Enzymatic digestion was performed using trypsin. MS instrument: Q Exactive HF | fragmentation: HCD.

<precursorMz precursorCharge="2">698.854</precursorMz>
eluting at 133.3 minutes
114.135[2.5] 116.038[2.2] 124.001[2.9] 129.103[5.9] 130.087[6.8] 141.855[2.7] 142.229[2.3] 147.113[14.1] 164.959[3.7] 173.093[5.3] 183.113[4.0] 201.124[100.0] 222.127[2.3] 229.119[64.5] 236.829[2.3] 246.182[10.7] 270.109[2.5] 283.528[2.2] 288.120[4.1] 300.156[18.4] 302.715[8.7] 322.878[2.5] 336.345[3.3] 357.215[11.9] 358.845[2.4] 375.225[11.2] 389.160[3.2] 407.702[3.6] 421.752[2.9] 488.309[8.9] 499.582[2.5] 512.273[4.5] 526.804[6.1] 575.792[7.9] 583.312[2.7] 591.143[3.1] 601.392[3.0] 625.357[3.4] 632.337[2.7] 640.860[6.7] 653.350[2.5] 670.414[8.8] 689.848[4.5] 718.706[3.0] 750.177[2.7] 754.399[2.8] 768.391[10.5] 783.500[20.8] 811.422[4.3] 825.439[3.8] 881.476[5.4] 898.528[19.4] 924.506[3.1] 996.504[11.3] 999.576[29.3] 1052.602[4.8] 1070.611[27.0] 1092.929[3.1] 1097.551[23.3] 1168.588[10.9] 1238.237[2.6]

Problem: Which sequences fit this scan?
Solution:
  DLATDLS[Phospho]LIEVK (prob. 0.99)

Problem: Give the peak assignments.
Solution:
  129.103 y(1)-H2O
  130.087 y(1)-NH3
  147.113 y(1)
  173.093 internal AT
  201.124 a(2)
  229.119 b(2)
  246.182 y(2)
  270.109 internal ATD-H2O
  288.120 internal ATD
  300.156 b(3)
  357.215 y(3)-H2O
  375.225 y(3)
  488.309 y(4)
  575.792 y(10)-H2O 2+
  601.392 y(5)
  632.337 y(11)-H2O 2+
  670.414 y(6)-H3PO4
  689.848 p-H2O 2+
  768.391 y(6)
  783.500 y(7)-H3PO4
  811.422 b(8)-H3PO4
  881.476 y(7)
  898.528 y(8)-H3PO4
  924.506 b(9)-H3PO4
  996.504 y(8)
  999.576 y(9)-H3PO4
  1070.611 y(10)-H3PO4
  1097.551 y(9)
  1168.588 y(10)

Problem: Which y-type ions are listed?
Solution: y1, y2, y3, y4, y5, y6, y7, y8, y9 and y10.

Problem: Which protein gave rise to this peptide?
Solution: Microtubule-associated protein 2 (MAP2, P11137), residues 907 to 918.